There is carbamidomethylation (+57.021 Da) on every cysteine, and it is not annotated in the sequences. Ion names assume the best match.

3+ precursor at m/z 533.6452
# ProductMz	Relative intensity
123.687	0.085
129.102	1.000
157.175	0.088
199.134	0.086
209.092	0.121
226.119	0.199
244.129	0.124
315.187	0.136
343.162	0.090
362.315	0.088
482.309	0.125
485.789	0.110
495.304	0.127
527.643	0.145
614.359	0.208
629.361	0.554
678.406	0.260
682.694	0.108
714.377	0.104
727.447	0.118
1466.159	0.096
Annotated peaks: 629.361 [y6], 315.187 [y6++], 614.359 [y12++], 678.406 [y13++ +K], 495.304 [y14+++ +K], 244.129 [b2 +DK], 714.377 [b7], 485.789 [b9++ +KK], 226.119 [b2-H2O], 527.643 [precursor-H2O+++], 343.162 [int AAAE], 482.309 [int PAKGK]
Best match: DKKAAAEKKPAKGKE
Reliability: fairly high
Calculated monoisotopic mass: 1597.9152 Da
Intensity explained: 55%
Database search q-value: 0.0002
Taxon: Trichoplusia ni

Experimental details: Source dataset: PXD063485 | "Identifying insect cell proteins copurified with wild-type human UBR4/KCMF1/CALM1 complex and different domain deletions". The sample derives from Trichoplusia ni. Recorded for this sample: strain: High Five cells; material: purified recombinant human UBR4/KCMF1/CALM1 complex with copurified insect proteins; extract: HisTrap affinity and size-exclusion purification. Cleaved with Asp-N. Which instrument and fragmentation? Orbitrap Exploris 480 and HCD.